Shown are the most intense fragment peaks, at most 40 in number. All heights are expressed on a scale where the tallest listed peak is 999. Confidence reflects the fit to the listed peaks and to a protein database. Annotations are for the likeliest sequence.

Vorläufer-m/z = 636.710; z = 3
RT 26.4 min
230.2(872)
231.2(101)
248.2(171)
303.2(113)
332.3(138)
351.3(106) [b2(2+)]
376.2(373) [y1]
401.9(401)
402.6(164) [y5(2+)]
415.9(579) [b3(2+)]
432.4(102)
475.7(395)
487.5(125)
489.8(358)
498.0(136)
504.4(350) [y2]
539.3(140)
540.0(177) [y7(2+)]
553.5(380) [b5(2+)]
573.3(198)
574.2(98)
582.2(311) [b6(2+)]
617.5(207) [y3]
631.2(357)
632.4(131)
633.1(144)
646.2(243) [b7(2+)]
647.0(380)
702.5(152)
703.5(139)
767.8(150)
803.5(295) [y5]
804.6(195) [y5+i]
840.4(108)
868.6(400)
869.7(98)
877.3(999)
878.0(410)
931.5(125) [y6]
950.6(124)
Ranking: {"(+229.16)-K(+229.16)NEFQGELQK(+229.16)": 0.99}
PTMs: a TMT 6/10/11-plex tag on the N-terminus, a TMT 6/10/11-plex tag on K1 and a TMT 6/10/11-plex tag on K10 | Monoisotopic mass: 1907.1085 Da | Bonds covered: 8 of 9 | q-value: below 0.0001 | Protein match: Golgi membrane protein 1 (Golm1, Q91XA2) | Position in protein: 67-76 | Precursor neutral mass: 1907.108 Da | Stretches of unproven order: K1-N2

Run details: The analysed material came from Mus musculus. Peptides were generated by digestion with trypsin. MS instrument: Orbitrap Eclipse. The fragment scans are low resolution (about ±0.5 m/z).